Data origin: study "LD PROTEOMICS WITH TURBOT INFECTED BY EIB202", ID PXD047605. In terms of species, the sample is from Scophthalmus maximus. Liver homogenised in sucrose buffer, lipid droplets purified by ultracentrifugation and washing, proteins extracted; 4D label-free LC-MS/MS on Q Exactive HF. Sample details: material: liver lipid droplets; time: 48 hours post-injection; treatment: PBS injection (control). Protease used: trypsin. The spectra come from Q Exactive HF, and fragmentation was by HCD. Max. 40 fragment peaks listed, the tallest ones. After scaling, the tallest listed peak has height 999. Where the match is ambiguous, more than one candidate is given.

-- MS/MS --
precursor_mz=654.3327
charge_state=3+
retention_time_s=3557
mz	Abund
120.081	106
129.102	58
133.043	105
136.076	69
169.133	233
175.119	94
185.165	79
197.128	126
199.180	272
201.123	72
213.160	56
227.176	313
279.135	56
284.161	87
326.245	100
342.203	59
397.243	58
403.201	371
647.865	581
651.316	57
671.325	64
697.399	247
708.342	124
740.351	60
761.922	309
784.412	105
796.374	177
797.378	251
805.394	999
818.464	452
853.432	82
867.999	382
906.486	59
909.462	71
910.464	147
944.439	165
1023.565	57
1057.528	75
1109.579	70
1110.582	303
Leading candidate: LLEEEGIC[Carbamidomethyl]LVPGSGFGQR (prob. 99%)
Modified residues: carbamidomethylation on C8 | Elemental formula: C85H137N23O28S | Matched intensity: 40% | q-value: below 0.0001 | Observed mass: 1959.976 Da
Annotation: 120.081 imm(F) | 133.043 imm(C(cam)) | 175.119 y1 | 199.180 a2 | 227.176 b2 | 403.201 y8++ | 651.316 y6 | 671.325 b6 | 708.342 y7 | 784.412 b7 | 805.394 y8 | 944.439 b8 | 1057.528 b9